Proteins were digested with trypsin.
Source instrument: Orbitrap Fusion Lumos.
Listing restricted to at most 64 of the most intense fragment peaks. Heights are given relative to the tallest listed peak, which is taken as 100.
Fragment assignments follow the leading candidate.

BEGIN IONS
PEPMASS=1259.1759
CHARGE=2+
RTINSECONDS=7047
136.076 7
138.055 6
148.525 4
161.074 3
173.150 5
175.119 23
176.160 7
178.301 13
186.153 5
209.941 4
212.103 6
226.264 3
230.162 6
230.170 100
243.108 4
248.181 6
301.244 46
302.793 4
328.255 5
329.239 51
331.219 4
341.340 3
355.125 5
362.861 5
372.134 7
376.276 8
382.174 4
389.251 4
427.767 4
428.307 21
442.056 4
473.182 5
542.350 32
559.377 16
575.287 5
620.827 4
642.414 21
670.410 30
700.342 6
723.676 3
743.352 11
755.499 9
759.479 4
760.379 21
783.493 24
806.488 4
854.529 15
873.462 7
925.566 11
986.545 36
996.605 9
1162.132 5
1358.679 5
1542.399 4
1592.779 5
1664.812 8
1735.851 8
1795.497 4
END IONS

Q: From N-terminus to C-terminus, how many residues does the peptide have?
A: Length: 21 residues.

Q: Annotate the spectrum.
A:
y1: 175.12
y3: 389.25
y7: 760.38
y8: 873.46
y9: 986.55
y12: 1358.68
y14: 1592.78
b1: 329.24
b2: 428.31
b3: 542.35
b4: 670.41
b5: 783.49
b6: 854.53
b7: 925.57
b8: 996.61
y7-17: 743.35
a1: 301.24
a4: 642.41
a5: 755.50
int. PGG: 212.10
int. NQ: 243.11
int. PGGC(+57.02): 372.13
int. PGGC(+57.02)T: 473.18
immonium Y: 136.08
cleaved tag: 230.17

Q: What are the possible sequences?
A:
1. (+229.16)-VVNQLAAAYEQDLLPGGC(+57.02)TLR | 0.99